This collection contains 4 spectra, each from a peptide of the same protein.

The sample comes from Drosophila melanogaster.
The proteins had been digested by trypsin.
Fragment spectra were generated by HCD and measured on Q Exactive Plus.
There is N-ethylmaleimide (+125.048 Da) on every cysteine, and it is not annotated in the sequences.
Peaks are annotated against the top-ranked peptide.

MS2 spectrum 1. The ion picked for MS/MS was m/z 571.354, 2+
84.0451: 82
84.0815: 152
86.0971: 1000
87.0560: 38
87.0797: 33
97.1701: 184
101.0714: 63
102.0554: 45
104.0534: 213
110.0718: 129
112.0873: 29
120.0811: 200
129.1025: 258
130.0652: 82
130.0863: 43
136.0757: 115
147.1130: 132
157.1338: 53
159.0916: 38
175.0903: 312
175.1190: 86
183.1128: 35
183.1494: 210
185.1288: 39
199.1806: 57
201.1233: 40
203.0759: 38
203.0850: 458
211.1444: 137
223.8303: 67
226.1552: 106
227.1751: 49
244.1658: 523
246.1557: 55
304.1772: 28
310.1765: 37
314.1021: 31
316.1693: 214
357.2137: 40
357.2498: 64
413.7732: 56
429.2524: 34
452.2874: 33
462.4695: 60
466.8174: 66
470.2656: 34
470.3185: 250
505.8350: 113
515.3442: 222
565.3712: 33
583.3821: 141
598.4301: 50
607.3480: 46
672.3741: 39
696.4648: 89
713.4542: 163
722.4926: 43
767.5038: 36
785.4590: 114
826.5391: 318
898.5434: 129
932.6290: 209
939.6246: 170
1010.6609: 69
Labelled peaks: y1 = 147.11 | y2 = 244.17 | y3 = 357.25 | y5 = 598.43 | y6 = 713.45 | y7 = 826.54 | y7^2 = 413.77 | y8 = 939.62 | y8^2 = 470.32 | y9 = 1010.66 | y9^2 = 505.84 | b2 = 203.09 | b3 = 316.17 | b4 = 429.25 | b6 = 672.37 | b7 = 785.46 | b8 = 898.54 | y1-H2O = 129.10 | y1-NH3 = 130.09 | y2-H2O = 226.16 | a2 = 175.09 | internal AI-CO = 157.13 | internal LP-CO = 183.15 | internal AI = 185.13 | internal IL-CO = 199.18 | internal LP = 211.14 | internal IL = 227.18 | internal LDK = 357.21 | immonium K-NH3 = 84.08 | immonium L/I = 86.10 | immonium M = 104.05
Interpretation: MAILDKLLPK
Confidence in the match: secure

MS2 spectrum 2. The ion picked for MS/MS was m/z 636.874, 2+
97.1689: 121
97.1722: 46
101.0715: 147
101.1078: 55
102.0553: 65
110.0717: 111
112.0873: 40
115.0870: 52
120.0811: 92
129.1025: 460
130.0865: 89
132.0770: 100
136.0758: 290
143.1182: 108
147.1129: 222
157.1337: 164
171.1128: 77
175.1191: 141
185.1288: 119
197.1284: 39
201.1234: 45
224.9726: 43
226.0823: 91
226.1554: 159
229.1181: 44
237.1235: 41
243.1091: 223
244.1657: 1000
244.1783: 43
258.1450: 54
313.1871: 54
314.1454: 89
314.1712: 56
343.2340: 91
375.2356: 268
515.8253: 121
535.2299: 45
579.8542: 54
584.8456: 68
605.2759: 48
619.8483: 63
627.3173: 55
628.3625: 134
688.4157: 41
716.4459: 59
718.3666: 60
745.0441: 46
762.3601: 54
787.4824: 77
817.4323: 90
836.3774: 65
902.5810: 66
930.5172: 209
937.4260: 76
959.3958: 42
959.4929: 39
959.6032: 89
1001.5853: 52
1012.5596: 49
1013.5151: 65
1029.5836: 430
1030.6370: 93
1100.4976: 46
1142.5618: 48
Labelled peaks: y1 = 147.11 | y2 = 244.17 | y3 = 343.23 | y8 = 902.58 | y9 = 959.60 | y10 = 1030.64 | y10^2 = 515.83 | y11^2 = 579.85 | b2 = 243.11 | b3 = 314.15 | b6 = 605.28 | b7 = 718.37 | b8 = 817.43 | b9 = 930.52 | b10 = 1029.58 | y1-H2O = 129.10 | y1-NH3 = 130.09 | y2-H2O = 226.16 | b2-NH3 = 226.08 | b10-NH3 = 1012.56 | a10 = 1001.59 | parent-NH3^2 = 628.36 | internal VP = 197.13 | immonium Q = 101.07 | immonium K = 101.11 | immonium H = 110.07
Interpretation: NQAGPHIVIVPK
Confidence in the match: secure

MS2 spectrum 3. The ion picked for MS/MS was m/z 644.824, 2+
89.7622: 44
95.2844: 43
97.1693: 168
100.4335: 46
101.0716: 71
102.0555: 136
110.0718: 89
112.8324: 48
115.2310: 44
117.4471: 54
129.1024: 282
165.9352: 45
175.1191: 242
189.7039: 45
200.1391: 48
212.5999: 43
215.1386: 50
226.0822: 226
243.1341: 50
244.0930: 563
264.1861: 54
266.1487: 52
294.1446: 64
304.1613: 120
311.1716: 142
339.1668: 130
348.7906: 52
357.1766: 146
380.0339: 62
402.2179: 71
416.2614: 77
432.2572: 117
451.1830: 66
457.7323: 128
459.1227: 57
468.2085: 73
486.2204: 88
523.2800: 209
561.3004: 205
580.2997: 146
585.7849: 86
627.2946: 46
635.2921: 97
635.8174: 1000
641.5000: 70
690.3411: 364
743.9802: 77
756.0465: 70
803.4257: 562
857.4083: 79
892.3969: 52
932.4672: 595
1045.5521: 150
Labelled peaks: y1 = 175.12 | y2 = 304.16 | y3 = 432.26 | y4 = 561.30 | y5 = 690.34 | y6 = 803.43 | y6^2 = 402.22 | y7 = 932.47 | y8 = 1045.55 | y8^2 = 523.28 | y9^2 = 580.30 | b2 = 244.09 | b3 = 357.18 | b4 = 486.22 | y7-H2O^2 = 457.73 | b2-H2O = 226.08 | b3-H2O = 339.17 | b4-H2O = 468.21 | a1 = 102.06 | parent-H2O^2 = 635.82 | internal IE-CO = 215.14 | internal IE = 243.13
Interpretation: ENIELEEKER
Confidence in the match: secure

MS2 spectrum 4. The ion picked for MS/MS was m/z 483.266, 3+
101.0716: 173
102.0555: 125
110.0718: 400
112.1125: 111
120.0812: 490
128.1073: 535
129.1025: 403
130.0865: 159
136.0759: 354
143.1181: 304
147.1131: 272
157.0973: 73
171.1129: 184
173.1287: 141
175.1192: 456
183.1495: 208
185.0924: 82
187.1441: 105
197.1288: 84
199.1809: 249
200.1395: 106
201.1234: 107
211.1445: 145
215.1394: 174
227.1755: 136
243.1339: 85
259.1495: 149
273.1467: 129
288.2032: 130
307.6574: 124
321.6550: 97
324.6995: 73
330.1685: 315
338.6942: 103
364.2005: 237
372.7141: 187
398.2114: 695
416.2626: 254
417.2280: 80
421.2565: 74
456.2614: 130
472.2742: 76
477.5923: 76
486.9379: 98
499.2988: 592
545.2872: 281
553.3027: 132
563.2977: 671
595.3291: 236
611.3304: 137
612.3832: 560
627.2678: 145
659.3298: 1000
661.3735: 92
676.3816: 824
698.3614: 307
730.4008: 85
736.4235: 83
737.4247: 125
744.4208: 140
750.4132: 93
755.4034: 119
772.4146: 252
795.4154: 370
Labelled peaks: y1 = 175.12 | y2 = 288.20 | y3 = 416.26 | y4 = 563.30 | y5 = 676.38 | y5^2 = 338.69 | b3 = 417.23 | b4 = 545.29 | b4^2 = 273.15 | b5 = 659.33 | b5^2 = 330.17 | b6 = 772.41 | y4-CH4SO = 499.30 | y5-CH4SO = 612.38 | b5-CH4SO = 595.33 | b5-NH3^2 = 321.66 | a6 = 744.42 | parent-NH3^3 = 477.59 | immonium Q = 101.07
Interpretation: M(ox)RLQNILM(ox)QLR
Confidence in the match: secure

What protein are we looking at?
Chromatin-remodeling complex ATPase chain Iswi (Iswi, Q24368).

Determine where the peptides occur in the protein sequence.
NQAGPHIVIVPK (175-186), MRLQNILMQLR (392-402), MAILDKLLPK (433-442), ENIELEEKER (966-975).

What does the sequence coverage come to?
Covered: 43 of 1027 residues = 4%.